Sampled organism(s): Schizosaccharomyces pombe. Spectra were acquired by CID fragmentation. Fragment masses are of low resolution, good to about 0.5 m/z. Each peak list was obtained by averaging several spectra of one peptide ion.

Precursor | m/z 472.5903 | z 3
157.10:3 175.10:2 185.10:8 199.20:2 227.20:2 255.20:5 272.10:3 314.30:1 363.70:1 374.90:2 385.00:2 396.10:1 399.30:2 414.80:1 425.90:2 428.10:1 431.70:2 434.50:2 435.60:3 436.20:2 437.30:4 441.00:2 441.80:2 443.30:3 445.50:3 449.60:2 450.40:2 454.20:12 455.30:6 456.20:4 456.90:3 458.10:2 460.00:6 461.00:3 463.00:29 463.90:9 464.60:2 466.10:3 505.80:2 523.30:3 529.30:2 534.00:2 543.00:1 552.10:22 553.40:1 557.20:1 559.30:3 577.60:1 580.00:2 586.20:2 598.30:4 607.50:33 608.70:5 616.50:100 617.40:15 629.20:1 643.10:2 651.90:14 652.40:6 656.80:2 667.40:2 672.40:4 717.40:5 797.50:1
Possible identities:
1. IAKVPGNEM(+15.99)EALK - 99%
Modifications: oxidation on M9
Formula: C61H106N16O20S
Cleavages seen: 6 of 12
Stretches of unproven order: V4-P5, N7-E8, M9-K13
Peak identities:
  607.50 y5
  425.90 y7++
  454.20 y8++
  552.10 y10++
  616.50 y11++
  651.90 y12++
  185.10 b2